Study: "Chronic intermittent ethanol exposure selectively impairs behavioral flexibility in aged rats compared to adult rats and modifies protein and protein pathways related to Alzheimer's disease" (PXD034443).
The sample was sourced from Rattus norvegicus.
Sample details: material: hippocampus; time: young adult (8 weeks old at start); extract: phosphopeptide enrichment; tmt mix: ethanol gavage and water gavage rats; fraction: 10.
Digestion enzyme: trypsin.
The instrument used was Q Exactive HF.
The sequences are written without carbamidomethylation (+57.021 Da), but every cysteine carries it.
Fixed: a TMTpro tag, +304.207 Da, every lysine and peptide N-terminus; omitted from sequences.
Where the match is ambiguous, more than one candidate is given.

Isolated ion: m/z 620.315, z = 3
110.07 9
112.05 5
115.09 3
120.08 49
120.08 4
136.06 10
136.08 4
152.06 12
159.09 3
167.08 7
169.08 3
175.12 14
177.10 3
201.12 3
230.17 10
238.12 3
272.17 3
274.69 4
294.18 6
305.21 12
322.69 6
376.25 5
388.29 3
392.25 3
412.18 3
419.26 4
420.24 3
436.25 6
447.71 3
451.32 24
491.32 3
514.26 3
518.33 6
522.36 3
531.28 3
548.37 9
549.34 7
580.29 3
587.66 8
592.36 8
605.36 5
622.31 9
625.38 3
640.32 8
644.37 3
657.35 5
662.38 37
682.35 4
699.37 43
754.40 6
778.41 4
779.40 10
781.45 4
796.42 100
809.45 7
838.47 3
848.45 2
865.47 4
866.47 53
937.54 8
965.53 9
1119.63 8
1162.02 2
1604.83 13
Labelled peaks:
175.12: y1+
447.71: y7++
419.26: b2+
518.33: b3+
605.36: b4+
662.38: b5+
809.45: b6+
866.47: b7+
965.53: b8+
531.28: y4-H3PO4+
699.37: y6-H3PO4+
796.42: y7-H3PO4+
644.37: b5-H2O+
848.45: b7-H2O+
781.45: a6+
838.47: a7+
937.54: a8+
587.66: parent-H3PO4+++
120.08: Imm-F
305.21: cleaved tag
Hits:
- GGVSGFGVPPAS(ph)MRR (0.99)
Calculated mass: 1857.9245 Da; Bonds covered: 8 of 14; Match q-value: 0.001; Observed mass: 1857.923 Da; Order not fixed by the main ion series: G1-G2, P9-R14